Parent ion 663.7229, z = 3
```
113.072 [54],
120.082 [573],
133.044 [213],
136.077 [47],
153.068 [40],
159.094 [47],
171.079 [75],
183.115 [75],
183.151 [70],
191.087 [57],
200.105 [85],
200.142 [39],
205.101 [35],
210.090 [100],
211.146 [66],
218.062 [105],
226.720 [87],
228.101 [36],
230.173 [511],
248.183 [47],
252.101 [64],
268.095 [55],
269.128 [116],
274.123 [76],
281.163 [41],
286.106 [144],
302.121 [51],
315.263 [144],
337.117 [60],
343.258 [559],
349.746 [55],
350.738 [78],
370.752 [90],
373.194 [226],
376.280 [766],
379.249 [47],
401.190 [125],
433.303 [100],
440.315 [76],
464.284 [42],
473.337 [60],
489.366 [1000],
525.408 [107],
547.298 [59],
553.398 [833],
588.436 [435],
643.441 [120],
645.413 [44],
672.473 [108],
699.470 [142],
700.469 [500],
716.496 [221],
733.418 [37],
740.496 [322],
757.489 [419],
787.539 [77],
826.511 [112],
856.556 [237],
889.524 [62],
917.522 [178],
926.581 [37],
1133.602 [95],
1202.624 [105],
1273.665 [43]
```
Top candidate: (+229.16)-LPLFGC(+57.02)TDS(-18.01)AQVLK(+229.16)
Conf.: 85%
Not ruled out: something else (confidence 15%)
Modifications: a TMT 6/10/11-plex tag on the N-terminus, carbamidomethylation on C6, dehydration on S9 and a TMT 6/10/11-plex tag on K14 | Formula: C85[13C]8H151N19[15N]2O24S | Bonds covered: 12 of 13 | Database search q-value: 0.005 | Order not fixed by the main ion series: T7-D8
Peak identities:
m/z 120.082: imm F
m/z 133.044: imm C(cam)
m/z 183.151: int PL-CO
m/z 200.105: int AQ
m/z 205.101: int FG
m/z 211.146: int PL
m/z 218.062: int GC(+57.02)
m/z 230.173: cleaved tag
m/z 268.095: int TDS(-18.01)-H2O
m/z 269.128: int S(-18.01)AQ
m/z 286.106: int TDS(-18.01)
m/z 315.263: a1
m/z 343.258: b1
m/z 376.280: y1
m/z 440.315: b2
m/z 489.366: y2
m/z 525.408: a3
m/z 553.398: b3
m/z 588.436: y3
m/z 672.473: a4
m/z 699.470: y4-NH3
m/z 700.469: b4
m/z 716.496: y4
m/z 757.489: b5
m/z 787.539: y5
m/z 856.556: y6
m/z 889.524: a6
m/z 917.522: b6
m/z 1133.602: b8
m/z 1202.624: b9
m/z 1273.665: b10

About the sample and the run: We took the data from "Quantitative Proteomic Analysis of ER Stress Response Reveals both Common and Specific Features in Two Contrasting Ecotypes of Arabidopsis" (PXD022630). The analysed material came from Arabidopsis thaliana. Conditions of this sample: material: whole seedlings. For digestion, trypsin was used. MS instrument: Q Exactive | fragmentation: HCD.